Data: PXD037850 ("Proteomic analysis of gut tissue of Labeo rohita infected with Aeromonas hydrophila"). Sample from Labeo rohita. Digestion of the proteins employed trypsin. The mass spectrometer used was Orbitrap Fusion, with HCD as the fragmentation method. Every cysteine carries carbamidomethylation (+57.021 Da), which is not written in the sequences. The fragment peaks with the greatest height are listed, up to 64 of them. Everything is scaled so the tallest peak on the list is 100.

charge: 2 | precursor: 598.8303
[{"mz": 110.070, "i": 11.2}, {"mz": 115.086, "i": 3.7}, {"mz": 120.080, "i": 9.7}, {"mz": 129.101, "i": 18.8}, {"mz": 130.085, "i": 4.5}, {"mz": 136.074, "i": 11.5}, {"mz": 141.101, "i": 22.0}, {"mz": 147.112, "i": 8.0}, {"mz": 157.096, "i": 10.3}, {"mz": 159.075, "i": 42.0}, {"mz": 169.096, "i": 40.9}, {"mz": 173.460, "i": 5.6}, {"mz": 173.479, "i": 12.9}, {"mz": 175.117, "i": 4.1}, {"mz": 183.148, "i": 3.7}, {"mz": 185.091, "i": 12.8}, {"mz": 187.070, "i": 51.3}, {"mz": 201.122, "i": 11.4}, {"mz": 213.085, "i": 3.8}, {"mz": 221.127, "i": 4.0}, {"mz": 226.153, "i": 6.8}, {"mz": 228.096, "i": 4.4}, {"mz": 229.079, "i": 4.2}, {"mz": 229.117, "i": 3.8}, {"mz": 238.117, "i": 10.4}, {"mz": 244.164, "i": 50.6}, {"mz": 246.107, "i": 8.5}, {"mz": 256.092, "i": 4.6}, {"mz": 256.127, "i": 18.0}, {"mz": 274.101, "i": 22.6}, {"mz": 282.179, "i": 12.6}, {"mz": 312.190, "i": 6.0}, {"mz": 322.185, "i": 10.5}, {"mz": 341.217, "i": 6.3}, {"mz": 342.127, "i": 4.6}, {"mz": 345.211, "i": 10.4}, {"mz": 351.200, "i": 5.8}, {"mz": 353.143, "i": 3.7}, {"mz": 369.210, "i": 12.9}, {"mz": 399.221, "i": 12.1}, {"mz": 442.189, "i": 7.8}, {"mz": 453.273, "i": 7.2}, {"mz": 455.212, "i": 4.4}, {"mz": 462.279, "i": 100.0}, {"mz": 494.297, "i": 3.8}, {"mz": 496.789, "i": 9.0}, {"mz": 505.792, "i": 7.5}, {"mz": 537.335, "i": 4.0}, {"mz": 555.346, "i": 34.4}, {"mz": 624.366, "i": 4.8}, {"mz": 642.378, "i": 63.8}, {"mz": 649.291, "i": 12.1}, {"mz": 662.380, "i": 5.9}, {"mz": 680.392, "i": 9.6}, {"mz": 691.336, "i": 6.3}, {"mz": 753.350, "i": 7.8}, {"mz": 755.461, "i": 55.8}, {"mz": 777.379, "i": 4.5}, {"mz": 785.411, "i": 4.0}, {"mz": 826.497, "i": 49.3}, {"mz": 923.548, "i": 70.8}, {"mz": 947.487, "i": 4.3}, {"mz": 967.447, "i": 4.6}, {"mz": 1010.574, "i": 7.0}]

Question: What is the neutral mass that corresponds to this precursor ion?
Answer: 1195.646 Da [(m/z − 1.00728) × 2].

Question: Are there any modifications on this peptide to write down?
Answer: Negative.

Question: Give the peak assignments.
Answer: 147.11 [y1 +K]; 244.16 [y2 +P]; 345.21 [y3 +T]; 555.35 [y5 +PL]; 642.38 [y6 +S]; 755.46 [y7 +I]; 826.50 [y8 +A]; 923.55 [y9 +P]; 462.28 [y9(2+)]; 1010.57 [y10 +S]; 505.79 [y10(2+)]; 187.07 [b2 +DA]; 274.10 [b3 +S]; 442.19 [b5 +PA]; 129.10 [y1-H2O]; 130.09 [y1-NH3]; 226.15 [y2-H2O]; 537.34 [y5-H2O]; 624.37 [y6-H2O]; 453.27 [y9-H2O(2+)]; 496.79 [y10-H2O(2+)]; 256.09 [b3-H2O]; 353.14 [b4-H2O]; 159.08 [a2]; 246.11 [a3]; 141.10 [internal PA-CO]; 157.10 [internal SP-CO]; 169.10 [internal PA]; 185.09 [internal SP]; 201.12 [internal IS]; 238.12 [internal ASP-H2O]; 256.13 [internal ASP]; 282.18 [internal PAI]; 312.19 [internal PLT]; 369.21 [internal SPAI]; 399.22 [internal SPLT]

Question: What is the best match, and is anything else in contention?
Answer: DASPAISPLTPK, confident, 99%

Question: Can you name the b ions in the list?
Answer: b2, b3 and b5.

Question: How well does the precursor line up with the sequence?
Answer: A theoretical m/z of 598.8297 puts the error at +1.0 ppm.

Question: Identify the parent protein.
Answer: Adenosylhomocysteinase 3 (ROHU_021325, A0A498MUP4), residues 22 to 33; the same sequence is also encoded elsewhere (other genes: 1).